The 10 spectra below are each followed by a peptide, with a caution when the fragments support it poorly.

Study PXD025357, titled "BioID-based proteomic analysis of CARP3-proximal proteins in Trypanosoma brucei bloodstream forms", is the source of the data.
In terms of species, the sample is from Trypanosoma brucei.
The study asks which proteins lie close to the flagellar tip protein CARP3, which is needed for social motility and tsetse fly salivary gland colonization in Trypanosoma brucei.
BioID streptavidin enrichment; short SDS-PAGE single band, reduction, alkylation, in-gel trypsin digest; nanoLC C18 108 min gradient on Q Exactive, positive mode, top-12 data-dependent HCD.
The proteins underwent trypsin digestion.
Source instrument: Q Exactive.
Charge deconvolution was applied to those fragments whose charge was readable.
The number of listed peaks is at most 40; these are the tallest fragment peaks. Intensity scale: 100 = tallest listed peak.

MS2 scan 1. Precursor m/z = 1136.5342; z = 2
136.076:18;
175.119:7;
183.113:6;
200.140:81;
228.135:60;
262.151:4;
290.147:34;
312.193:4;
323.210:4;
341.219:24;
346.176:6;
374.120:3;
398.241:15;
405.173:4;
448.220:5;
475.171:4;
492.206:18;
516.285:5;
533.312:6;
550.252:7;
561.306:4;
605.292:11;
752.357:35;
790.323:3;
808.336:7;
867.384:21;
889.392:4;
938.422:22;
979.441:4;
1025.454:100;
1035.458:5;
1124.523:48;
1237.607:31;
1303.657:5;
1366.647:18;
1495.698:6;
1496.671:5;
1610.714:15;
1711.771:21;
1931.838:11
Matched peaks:
m/z 175.12: y1
m/z 290.15: y2
m/z 405.17: y3
m/z 492.21: y4
m/z 605.29: y5
m/z 752.36: y6
m/z 867.38: y7
m/z 938.42: y8
m/z 1025.45: y9
m/z 1124.52: y10
m/z 1237.61: y11
m/z 1366.65: y12
m/z 1495.70: y13
m/z 1610.71: y14
m/z 1711.77: y15
m/z 1931.84: y17
m/z 228.14: b2
m/z 341.22: b3
m/z 398.24: b4
m/z 561.31: b5
m/z 1035.46: b9
m/z 323.21: b3-H2O
m/z 889.39: b8-NH3
m/z 200.14: a2
m/z 533.31: a5
m/z 374.12: DEE internal
m/z 475.17: TDEE internal
m/z 136.08: imm. Y
Sequences that fit:
1) NILGYTDEELVSADFISDS(fo)R - fairly confident, 90%

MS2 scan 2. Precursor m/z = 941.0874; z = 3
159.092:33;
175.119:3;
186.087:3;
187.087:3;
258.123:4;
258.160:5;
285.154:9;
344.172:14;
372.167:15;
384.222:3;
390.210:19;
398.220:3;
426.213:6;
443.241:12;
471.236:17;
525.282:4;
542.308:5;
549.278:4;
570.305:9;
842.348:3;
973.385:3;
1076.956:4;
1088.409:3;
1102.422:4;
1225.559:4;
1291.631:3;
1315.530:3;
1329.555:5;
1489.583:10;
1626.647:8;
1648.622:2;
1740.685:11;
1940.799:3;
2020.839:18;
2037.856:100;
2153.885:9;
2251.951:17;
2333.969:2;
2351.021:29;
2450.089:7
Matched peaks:
m/z 175.12: y1
m/z 390.21: y4
m/z 842.35: y7
m/z 973.39: y8
m/z 1102.42: y9
m/z 1329.56: y12
m/z 1489.58: y13
m/z 1626.65: y14
m/z 1740.69: y15
m/z 1940.80: y17
m/z 2037.86: y18
m/z 2251.95: y20
m/z 2351.02: y21
m/z 2450.09: y22
m/z 1225.56: y22++
m/z 186.09: b3
m/z 372.17: b4
m/z 471.24: b5
m/z 570.31: b6
m/z 2020.84: y18-NH3
m/z 344.17: a4
m/z 443.24: a5
m/z 542.31: a6
m/z 258.12: AW internal
m/z 549.28: PSINH internal
m/z 159.09: imm. W
Sequences that fit:
1) GGAWVVVDPSINHC(cam)GAVEMYC(pam)DGSAR - leaning, 70%

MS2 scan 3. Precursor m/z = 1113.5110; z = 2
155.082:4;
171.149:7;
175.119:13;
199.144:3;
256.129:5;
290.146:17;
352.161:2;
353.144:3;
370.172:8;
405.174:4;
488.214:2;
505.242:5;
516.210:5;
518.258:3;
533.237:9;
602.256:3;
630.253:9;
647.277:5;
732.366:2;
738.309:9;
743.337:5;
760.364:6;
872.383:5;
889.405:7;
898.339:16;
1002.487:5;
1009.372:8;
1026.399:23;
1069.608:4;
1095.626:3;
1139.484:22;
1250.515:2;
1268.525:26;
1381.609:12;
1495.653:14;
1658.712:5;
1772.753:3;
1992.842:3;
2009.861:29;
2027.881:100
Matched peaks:
m/z 175.12: y1
m/z 290.15: y2
m/z 405.17: y3
m/z 518.26: y4
m/z 738.31: y6
m/z 898.34: y7
m/z 1026.40: y8
m/z 1139.48: y9
m/z 1268.53: y10
m/z 1381.61: y11
m/z 1495.65: y12
m/z 1658.71: y13
m/z 1772.75: y14
m/z 2027.88: y17
m/z 199.14: b2
m/z 1009.37: y8-NH3
m/z 1250.52: y10-H2O
m/z 2009.86: y17-H2O
m/z 171.15: a2
m/z 155.08: PG internal
m/z 256.13: PGT internal
m/z 370.17: PGTN internal
m/z 505.24: NYNL internal
m/z 533.24: PGTNY internal
m/z 647.28: PGTNYN internal
Sequences that fit:
1) VVPGTNYNLEIQC(cam)GM(diox)IDDR - fairly confident, 85%

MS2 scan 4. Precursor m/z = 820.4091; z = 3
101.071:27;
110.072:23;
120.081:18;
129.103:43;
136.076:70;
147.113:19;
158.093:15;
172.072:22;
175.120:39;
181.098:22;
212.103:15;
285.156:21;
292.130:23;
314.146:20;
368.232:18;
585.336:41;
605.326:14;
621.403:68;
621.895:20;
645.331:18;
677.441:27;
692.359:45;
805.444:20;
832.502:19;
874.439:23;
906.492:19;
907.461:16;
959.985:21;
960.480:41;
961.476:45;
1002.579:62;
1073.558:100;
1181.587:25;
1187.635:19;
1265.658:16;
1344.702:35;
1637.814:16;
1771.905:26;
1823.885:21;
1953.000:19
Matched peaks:
m/z 147.11: y1
m/z 605.33: y6
m/z 692.36: y7
m/z 805.44: y8
m/z 906.49: y9
m/z 129.10: y1-H2O
Sequences that fit:
1) MSGDLSSNVTVSVTSSTISSNVASK as its M+1 isotope - fairly confident, 90%

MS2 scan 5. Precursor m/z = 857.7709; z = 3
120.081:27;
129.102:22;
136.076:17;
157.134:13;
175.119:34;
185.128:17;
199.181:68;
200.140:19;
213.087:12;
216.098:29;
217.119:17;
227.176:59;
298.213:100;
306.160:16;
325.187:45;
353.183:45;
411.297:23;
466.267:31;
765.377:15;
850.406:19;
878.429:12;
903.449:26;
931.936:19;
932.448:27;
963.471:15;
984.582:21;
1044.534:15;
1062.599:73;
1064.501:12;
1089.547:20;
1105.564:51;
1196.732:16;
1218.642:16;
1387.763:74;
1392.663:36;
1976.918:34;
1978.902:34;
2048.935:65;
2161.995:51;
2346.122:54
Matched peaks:
m/z 175.12: y1
m/z 850.41: y8
m/z 1392.66: y13
m/z 931.94: y17++
m/z 227.18: b2
m/z 298.21: b3
m/z 411.30: b4
m/z 199.18: a2
m/z 120.08: imm. F
Sequences that fit:
1) LIALLANGEFHS(fo)GEQLGETLGMSR - doubtful, 35%

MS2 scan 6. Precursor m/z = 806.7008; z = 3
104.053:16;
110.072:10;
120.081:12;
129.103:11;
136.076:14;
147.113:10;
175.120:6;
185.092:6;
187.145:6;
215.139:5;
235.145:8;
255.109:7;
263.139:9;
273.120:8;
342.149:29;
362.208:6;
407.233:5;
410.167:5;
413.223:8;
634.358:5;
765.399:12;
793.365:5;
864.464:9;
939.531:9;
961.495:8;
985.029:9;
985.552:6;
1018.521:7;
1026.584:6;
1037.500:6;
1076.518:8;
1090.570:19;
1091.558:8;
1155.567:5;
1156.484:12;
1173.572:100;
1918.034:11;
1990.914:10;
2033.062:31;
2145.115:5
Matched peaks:
m/z 147.11: y1
m/z 407.23: y3
m/z 634.36: y5
m/z 765.40: y6
m/z 864.46: y7
m/z 1090.57: y9
m/z 1990.91: y16
m/z 129.10: y1-H2O
m/z 410.17: b5-H2O
m/z 104.05: imm. M
m/z 110.07: imm. H
m/z 120.08: imm. F
Sequences that fit:
1) N(deam)GPSAFQQHMNDPEVMNLM(ox)LK - leaning, 80%

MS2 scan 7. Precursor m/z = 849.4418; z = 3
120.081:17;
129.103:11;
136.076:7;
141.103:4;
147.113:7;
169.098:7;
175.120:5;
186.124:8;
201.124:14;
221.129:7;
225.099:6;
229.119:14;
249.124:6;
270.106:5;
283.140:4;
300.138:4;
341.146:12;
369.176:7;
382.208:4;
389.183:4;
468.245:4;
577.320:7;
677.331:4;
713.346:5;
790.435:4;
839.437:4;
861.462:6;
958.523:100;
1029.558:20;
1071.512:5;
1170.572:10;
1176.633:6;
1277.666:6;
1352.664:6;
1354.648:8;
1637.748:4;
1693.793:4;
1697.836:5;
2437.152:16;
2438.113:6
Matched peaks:
m/z 147.11: y1
m/z 577.32: y5
m/z 790.44: y7
m/z 861.46: y8
m/z 958.52: y9
m/z 1029.56: y10
m/z 1176.63: y11
m/z 1277.67: y12
m/z 229.12: b2
m/z 1071.51: b10
m/z 1170.57: b11
m/z 129.10: y1-H2O
m/z 369.18: b4-H2O
m/z 468.25: b5-H2O
m/z 677.33: b13-NH3++
m/z 201.12: a2
m/z 141.10: AP-CO internal
m/z 169.10: AP internal
m/z 221.13: TF-CO internal
m/z 249.12: TF internal
m/z 283.14: PAN internal
m/z 382.21: PANV internal
m/z 389.18: TGVM internal
m/z 120.08: imm. F
Sequences that fit:
1) VETGVMK(cam)PGDVVTFAPANVTTEVK - doubtful, 30%

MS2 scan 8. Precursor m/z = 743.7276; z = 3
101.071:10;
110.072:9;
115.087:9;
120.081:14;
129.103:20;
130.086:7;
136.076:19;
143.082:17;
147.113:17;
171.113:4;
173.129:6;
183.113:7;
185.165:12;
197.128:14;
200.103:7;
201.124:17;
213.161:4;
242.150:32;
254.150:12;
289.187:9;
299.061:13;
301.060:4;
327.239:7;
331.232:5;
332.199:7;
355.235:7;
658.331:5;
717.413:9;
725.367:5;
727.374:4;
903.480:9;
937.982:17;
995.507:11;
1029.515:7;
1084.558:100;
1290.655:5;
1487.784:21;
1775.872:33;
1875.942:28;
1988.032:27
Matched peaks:
m/z 147.11: y1
m/z 331.23: y3
m/z 717.41: y7
m/z 903.48: y9
m/z 727.37: y13++
m/z 1775.87: y16
m/z 937.98: y17++
m/z 1988.03: y18
m/z 143.08: b2
m/z 242.15: b3
m/z 355.24: b4
m/z 129.10: y1-H2O
m/z 130.09: y1-NH3
m/z 115.09: a2
m/z 327.24: a4
m/z 110.07: imm. H
m/z 136.08: imm. Y
Sequences that fit:
1) AAVIVANHYAMK(cam)ADSGLEALK - tentative, 60%
2) AAVIVANHYAM(cam)KADSGLEALK - doubtful, 10%
Too few site-determining ions to place the modification firmly.

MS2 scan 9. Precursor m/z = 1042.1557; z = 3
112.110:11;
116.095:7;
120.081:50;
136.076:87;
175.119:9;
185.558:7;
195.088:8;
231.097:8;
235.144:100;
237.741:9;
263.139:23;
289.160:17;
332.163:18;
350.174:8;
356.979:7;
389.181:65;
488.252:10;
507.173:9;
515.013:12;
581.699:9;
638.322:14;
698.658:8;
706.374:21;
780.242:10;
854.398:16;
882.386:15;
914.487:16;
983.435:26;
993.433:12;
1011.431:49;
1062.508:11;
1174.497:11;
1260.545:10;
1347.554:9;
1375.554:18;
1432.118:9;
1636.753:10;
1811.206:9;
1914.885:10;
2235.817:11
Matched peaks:
m/z 175.12: y1
m/z 289.16: y2
m/z 638.32: y5
m/z 882.39: y7
m/z 1011.43: y8
m/z 1174.50: y9
m/z 1375.55: y11
m/z 263.14: b2
m/z 350.17: b3
m/z 993.43: y8-H2O
m/z 332.16: b3-H2O
m/z 235.14: a2
m/z 195.09: GH internal
m/z 231.10: TE internal
m/z 120.08: imm. F
m/z 136.08: imm. Y
Sequences that fit:
1) YVSFLSAGHVPTTEFLSNYES(fo)ESYVNR - doubtful, 25%
2) YVSFLSAGHVPTTEFLS(fo)NYESESYVNR - doubtful, 10%
Too few site-determining ions to place the modification firmly.

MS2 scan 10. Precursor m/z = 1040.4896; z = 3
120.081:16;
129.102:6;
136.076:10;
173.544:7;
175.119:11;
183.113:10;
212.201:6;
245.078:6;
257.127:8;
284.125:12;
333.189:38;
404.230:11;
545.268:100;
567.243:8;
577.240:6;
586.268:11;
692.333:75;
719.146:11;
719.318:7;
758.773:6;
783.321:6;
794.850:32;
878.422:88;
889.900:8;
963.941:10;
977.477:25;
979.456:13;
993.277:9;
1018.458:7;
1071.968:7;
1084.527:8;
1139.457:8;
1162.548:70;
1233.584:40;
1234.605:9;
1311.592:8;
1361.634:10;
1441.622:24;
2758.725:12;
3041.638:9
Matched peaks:
m/z 175.12: y1
m/z 333.19: y3
m/z 545.27: y5
m/z 692.33: y6
m/z 878.42: y7
m/z 977.48: y8
m/z 1162.55: y10
m/z 1233.58: y11
m/z 1361.63: y12
m/z 586.27: b5
m/z 1441.62: b14
m/z 794.85: b15++
m/z 979.46: b19++
m/z 257.13: QAG internal
m/z 284.13: PAD internal
m/z 120.08: imm. F
Sequences that fit:
1) C(cam)KPAD(me)PADPTSSEAFVAQAGQVWFPDSAR - doubtful, 20%
2) C(cam)K(me)PADPADPTSSEAFVAQAGQVWFPDSAR - doubtful, 15%
Too few site-determining ions to place the modification firmly.